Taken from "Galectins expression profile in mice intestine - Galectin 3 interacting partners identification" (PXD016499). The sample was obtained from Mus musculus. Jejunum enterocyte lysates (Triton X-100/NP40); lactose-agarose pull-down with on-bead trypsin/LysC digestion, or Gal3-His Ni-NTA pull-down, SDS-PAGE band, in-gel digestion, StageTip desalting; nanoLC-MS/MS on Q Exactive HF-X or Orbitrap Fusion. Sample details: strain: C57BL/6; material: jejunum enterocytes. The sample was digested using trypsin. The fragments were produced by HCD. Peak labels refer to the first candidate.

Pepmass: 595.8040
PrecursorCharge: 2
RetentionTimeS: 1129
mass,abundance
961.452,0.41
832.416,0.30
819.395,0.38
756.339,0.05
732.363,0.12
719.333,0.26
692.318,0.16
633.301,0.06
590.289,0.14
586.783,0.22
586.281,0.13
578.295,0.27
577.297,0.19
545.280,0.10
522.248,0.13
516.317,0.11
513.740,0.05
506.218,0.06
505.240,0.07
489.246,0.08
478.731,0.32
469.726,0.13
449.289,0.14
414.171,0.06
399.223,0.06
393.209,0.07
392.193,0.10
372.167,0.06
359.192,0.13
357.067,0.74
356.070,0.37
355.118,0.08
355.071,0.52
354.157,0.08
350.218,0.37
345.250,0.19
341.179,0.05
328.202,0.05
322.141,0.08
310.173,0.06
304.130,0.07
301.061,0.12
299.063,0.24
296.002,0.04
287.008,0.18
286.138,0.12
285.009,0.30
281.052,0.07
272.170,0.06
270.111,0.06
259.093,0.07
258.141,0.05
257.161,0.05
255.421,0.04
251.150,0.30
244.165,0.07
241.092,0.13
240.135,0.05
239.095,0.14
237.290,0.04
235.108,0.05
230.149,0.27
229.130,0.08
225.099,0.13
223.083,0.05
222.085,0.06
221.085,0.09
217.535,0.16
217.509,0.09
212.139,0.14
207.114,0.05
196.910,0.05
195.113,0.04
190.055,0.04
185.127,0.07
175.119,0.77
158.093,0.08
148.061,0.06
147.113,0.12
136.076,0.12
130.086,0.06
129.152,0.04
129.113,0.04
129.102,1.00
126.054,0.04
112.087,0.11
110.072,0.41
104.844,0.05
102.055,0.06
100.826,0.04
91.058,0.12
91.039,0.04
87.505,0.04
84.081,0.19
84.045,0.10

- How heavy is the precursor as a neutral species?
  1189.593 Da [(m/z − 1.00728) × 2].

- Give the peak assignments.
  y1 +R at 175.119; y4 +AQD at 489.246; y5 +T at 590.289; y6 +E at 719.333; y7 +L at 832.416; y8 +E at 961.452; y9^2 +K at 545.280; b2 +TK at 230.149; b3 +E at 359.192; y1-NH3 at 158.093; b2-H2O at 212.139; b3-H2O at 341.179; imm E-H2O at 84.045; imm K-NH3 at 84.081; imm E at 102.055; imm R-NH3 at 112.087; imm R at 129.113

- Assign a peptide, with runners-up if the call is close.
  TKELETAQDR (confident, 99%)
Probable co-eluting peptide: FSHSVQNSER, 2+, precursor 595.78. Ions: b2 at 235.108; b3 at 372.167; y4 at 505.240; y6 at 732.363; y7 at 819.395